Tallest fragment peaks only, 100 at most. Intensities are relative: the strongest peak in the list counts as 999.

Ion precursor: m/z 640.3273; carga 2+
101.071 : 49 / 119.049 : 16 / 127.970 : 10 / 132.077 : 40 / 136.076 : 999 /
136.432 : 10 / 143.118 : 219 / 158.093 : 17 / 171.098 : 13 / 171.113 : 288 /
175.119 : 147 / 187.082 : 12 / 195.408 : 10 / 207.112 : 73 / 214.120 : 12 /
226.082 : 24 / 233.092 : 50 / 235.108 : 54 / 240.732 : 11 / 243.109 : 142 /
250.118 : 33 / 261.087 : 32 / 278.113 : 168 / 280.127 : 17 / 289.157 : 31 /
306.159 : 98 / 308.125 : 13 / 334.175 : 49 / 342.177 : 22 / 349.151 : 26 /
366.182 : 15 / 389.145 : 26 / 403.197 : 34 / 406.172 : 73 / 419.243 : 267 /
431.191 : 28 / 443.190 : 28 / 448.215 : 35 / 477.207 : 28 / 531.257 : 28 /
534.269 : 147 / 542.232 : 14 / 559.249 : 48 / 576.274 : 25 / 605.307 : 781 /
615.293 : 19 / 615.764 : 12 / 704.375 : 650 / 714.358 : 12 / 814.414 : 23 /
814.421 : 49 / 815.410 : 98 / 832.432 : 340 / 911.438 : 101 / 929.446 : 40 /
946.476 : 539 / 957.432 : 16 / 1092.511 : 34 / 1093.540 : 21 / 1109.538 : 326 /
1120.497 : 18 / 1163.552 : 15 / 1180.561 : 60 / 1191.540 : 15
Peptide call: VAYNQVADIMR (99%)
Modifications: none | Elemental formula: C55H90N16O17S | Precursor mass error: +0.8 ppm | Taxon: Danio rerio
Labelled peaks:
y1 175.119
y2 306.159
y3 419.243
y4 534.269
y5 605.307
y6 704.375
y7 832.432
y8 946.476
y9 1109.538
b2 171.113
b3 334.175
b4 448.215
b5 576.274
y1-NH3 158.093
y7-H2O 814.421
y7-NH3 815.410
y8-NH3 929.446
y9-NH3 1092.511
y10-NH3 1163.552
b4-NH3 431.191
b5-NH3 559.249
a2 143.118
int. AY-CO 207.112
int. AY 235.108
int. NQ 243.109
int. YN-CO 250.118
int. YN 278.113
int. NQV 342.177
int. AYN 349.151
int. YNQ 406.172
int. AYNQ 477.207
Q immonium 101.071
Y immonium 136.076

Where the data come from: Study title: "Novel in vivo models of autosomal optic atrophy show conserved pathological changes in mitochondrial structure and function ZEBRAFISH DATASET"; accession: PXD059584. Organism of origin: Danio rerio. Conditions of this sample: material: larval heads. Proteolysis: trypsin. Analysis was carried out on Q Exactive. Processing: isotope clusters collapsed and converted to charge 1; other peaks left as measured.